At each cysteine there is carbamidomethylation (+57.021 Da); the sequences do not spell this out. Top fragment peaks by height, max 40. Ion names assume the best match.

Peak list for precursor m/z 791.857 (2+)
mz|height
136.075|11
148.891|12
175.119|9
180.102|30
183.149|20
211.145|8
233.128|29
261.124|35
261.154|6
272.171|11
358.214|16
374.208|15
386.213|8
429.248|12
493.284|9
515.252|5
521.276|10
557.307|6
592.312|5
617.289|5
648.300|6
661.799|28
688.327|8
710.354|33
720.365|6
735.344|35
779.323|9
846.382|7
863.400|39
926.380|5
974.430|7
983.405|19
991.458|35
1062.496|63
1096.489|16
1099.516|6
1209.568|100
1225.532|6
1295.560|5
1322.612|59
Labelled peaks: [(175.119, "y1 +R"), (779.323, "y7"), (926.380, "y8 +F"), (983.405, "y9 +G"), (1096.489, "y10 +L"), (1225.532, "y11 +E"), (1322.612, "y12 +P"), (661.799, "y12++"), (261.124, "b2 +LM(ox)"), (233.128, "a2")]
Best candidate: LM(ox)PELGFGTEDSDR
Probability correct: 99%
Mods: oxidation on M2
Formula: C66H103N17O26S
Monoisotopic mass: 1581.6981 Da
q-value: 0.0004
Protein: ABC transporter F member 5 (KIW84_052087, A0A9D5AEN5)
Observed mass: 1581.699 Da
Order not shown by the fragments: L1-M2, G8-D13

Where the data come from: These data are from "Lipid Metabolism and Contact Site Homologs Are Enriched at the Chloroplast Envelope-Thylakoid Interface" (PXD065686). Organism of origin: Lathyrus oleraceus. Recorded for this sample: material: chloroplast membrane fraction; extract: sucrose gradient membrane fraction, in-gel tryptic digest. Enzyme used for proteolysis: trypsin. Run on Orbitrap Eclipse.